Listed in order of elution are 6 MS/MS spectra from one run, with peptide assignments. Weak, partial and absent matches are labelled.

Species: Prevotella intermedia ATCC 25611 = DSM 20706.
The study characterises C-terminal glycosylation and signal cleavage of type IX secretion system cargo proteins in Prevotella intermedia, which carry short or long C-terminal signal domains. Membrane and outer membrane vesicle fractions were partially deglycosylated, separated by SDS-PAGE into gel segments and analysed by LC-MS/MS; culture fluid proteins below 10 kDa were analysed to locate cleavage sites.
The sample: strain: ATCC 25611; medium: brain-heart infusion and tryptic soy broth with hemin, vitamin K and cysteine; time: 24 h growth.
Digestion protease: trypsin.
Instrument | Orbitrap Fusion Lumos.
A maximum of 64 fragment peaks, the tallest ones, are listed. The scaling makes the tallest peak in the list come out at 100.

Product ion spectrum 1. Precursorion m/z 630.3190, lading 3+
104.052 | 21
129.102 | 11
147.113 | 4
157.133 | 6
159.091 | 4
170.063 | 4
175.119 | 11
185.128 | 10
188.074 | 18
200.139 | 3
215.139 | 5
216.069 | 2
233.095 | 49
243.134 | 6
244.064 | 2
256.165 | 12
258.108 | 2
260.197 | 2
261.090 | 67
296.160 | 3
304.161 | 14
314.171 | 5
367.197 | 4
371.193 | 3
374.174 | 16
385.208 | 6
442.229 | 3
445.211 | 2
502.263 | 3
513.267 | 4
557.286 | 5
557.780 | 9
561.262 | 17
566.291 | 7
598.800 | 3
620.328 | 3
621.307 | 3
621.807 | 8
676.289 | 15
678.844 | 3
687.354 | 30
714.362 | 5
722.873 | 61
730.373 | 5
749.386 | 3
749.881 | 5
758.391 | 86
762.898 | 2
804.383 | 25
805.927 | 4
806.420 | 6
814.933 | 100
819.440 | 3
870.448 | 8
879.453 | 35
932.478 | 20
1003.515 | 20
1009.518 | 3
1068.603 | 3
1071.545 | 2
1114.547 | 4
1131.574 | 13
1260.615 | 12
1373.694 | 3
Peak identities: 175.119 is y1 +R, 304.161 is y2 +E, 561.262 is y4 +QE, 676.289 is y5 +D, 804.383 is y6 +K, 932.478 is y7 +K, 1003.515 is y8 +A, 502.263 is y8++, 1131.574 is y9 +Q, 566.291 is y9++, 1260.615 is y10 +E, 1373.694 is y11 +L, 687.354 is y11++, 722.873 is y12++ +A, 758.391 is y13++ +A, 814.933 is y14++ +L, 879.453 is y15++ +E, 261.090 is b2 +ME, 374.174 is b3 +L, 445.211 is b4 +A, 1114.547 is y9-NH3, 557.286 is y9-H2O++, 557.780 is y9-NH3++, 621.807 is y10-H2O++, 678.844 is y11-NH3++, 714.362 is y12-NH3++, 749.386 is y13-H2O++, 749.881 is y13-NH3++, 805.927 is y14-H2O++, 806.420 is y14-NH3++, 870.448 is y15-H2O++, 233.095 is a2, 157.133 is internal LA-CO, 185.128 is internal LA, 200.139 is internal AK, 215.139 is internal EL-CO, 243.134 is internal EL, 256.165 is internal LAA, 258.108 is internal EQ, 296.160 is internal ELA-H2O, 314.171 is internal ELA, 371.193 is internal LEQ, 385.208 is internal ELAA, 442.229 is internal ALEQ, 104.052 is immonium M
Candidates: {"MELAALEQAKKDQEER": "99%"}
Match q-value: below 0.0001

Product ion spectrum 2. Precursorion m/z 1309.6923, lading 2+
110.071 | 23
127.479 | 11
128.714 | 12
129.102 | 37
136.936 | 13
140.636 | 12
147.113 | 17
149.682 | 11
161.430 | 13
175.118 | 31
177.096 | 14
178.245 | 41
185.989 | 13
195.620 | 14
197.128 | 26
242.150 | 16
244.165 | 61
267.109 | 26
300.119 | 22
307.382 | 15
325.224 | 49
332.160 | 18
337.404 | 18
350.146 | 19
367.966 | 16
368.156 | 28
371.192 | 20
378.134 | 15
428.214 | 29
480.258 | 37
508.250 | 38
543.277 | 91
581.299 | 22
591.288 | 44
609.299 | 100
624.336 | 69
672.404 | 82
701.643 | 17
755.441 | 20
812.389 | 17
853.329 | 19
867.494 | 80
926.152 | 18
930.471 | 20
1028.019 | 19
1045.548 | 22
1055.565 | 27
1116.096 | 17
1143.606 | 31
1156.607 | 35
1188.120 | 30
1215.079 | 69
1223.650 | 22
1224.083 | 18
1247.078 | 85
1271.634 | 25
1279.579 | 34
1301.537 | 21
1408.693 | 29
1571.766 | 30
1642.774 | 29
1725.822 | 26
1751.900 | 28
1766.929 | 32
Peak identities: 147.113 is y1 +K, 244.165 is y2 +P, 543.277 is y5 +PSD, 867.494 is y8 +PVK, 242.150 is b2 +LQ, 371.192 is b3 +E, 508.250 is b4 +H, 609.299 is b5 +T, 1751.900 is b16, 1188.120 is b22++, 129.102 is y1-H2O, 428.214 is y4-H2O, 1116.096 is y21-NH3++, 591.288 is b5-H2O, 480.258 is a4, 300.119 is internal PSD, 325.224 is internal PVK, 350.146 is internal EHT-H2O, 368.156 is internal EHT, 624.336 is internal PVKPSD, 110.071 is immonium H
Candidates: {"LQEHTPVFTTIQGAEVPVKPSDPK": "90%"}
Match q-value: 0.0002

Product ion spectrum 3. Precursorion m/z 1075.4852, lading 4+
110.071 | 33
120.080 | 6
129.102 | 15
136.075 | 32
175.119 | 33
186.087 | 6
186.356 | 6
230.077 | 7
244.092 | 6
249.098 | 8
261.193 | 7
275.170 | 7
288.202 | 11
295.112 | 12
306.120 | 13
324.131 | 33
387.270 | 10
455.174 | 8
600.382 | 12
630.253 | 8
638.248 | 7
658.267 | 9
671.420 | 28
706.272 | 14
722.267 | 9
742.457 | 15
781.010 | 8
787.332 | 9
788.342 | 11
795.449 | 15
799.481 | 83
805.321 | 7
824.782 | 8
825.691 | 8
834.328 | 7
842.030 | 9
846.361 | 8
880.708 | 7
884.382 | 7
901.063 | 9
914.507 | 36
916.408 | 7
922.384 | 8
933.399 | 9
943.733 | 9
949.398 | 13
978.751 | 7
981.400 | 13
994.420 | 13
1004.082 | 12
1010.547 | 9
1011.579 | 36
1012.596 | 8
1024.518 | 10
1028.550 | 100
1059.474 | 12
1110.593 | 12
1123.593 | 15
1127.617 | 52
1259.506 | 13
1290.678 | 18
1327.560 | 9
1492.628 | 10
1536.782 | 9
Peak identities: 175.119 is y1 +R, 387.270 is y3 +LV, 600.382 is y5 +NV, 671.420 is y6 +A, 742.457 is y7 +A, 799.481 is y8 +G, 914.507 is y9 +D, 1028.550 is y10 +N, 1127.617 is y11 +V, 1290.678 is y12 +Y, 324.131 is b3 +GEH, 722.267 is b6 +M(ox)NH, 638.248 is b10++, 949.398 is b22+++, 1010.547 is y10-H2O, 1110.593 is y11-NH3, 1536.782 is y14-CH4SO, 306.120 is b3-H2O, 658.267 is b6-CH4SO, 933.399 is b8-CH4SO, 186.087 is internal AN, 230.077 is internal DN, 244.092 is internal NE, 295.112 is internal FM(ox), 110.071 is immonium H, 120.080 is immonium F, 136.075 is immonium Y
Candidates: {"GEHM(ox)NHQFYDNEQDKIHQHFFM(ox)YYVNDGAANVLVR": "60%", "GEHMNHQFYDNEQDKIH(ox)QHFFM(ox)YYVNDGAANVLVR": "15%", "GEHMNHQFYDNEQDKIHQH(ox)FFM(ox)YYVNDGAANVLVR": "15%"}
Too few site-determining ions to place the modification firmly.

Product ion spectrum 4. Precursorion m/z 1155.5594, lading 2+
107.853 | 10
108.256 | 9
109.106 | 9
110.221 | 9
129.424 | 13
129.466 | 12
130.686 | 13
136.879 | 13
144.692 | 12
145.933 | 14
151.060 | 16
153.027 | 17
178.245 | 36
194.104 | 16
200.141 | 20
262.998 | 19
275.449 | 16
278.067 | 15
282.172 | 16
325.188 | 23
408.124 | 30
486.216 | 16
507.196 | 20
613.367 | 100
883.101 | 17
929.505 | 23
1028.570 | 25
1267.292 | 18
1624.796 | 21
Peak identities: 613.367 is y7, 929.505 is y10 +TNT, 1028.570 is y11 +V, 1624.796 is y17, 325.188 is b3 +NLP, 200.141 is a2
Candidates: {"NLPMMVGTM(ox)YGAVTNTPGLGAAK": "60%"}

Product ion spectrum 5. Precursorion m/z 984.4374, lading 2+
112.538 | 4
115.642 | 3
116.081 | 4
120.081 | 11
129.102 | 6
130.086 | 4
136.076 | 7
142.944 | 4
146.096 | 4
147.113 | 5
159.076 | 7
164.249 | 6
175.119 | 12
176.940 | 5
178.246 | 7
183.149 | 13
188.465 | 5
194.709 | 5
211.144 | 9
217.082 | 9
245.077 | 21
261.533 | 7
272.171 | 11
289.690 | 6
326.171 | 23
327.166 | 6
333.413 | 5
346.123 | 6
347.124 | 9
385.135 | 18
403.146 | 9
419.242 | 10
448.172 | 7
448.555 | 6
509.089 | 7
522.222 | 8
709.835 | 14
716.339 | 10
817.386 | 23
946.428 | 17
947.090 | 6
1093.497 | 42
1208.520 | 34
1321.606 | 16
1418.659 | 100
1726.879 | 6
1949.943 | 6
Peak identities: none
Candidates: no peptide assigned

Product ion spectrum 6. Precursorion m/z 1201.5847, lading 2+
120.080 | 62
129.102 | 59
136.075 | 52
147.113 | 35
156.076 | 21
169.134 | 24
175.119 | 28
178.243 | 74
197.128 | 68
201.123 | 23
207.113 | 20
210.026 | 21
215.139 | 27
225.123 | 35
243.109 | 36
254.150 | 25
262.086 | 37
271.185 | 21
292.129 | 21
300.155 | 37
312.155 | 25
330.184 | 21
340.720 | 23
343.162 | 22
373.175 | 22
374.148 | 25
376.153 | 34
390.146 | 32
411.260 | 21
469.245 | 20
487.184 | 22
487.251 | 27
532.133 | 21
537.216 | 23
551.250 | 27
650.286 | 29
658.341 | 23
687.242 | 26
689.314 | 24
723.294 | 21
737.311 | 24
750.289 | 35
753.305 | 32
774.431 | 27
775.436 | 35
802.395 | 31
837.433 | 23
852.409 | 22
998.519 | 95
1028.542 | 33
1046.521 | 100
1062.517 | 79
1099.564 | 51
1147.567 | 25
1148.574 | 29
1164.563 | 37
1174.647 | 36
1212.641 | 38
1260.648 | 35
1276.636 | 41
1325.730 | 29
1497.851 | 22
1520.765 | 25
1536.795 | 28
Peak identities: 147.113 is y1 +K, 551.250 is y4 +EQM(ox), 753.305 is y6 +SD, 1062.517 is y9 +PVL, 1276.636 is y11 +LT, 374.148 is b3 +MNQ, 537.216 is b4 +Y, 1536.795 is b13, 129.102 is y1-H2O, 487.251 is y4-CH4SO, 689.314 is y6-CH4SO, 802.395 is y7-CH4SO, 998.519 is y9-CH4SO, 1099.564 is y10-CH4SO, 1212.641 is y11-CH4SO, 1325.730 is y12-CH4SO, 750.289 is b6-NH3, 411.260 is internal LTPV, 120.080 is immonium F, 136.075 is immonium Y
Candidates: {"MNQYETVFILTPVLSDEQM(ox)K": "50%", "M(ox)NQYETVFILTPVLSDEQMK": "40%"}
Too few site-determining ions to place the modification firmly.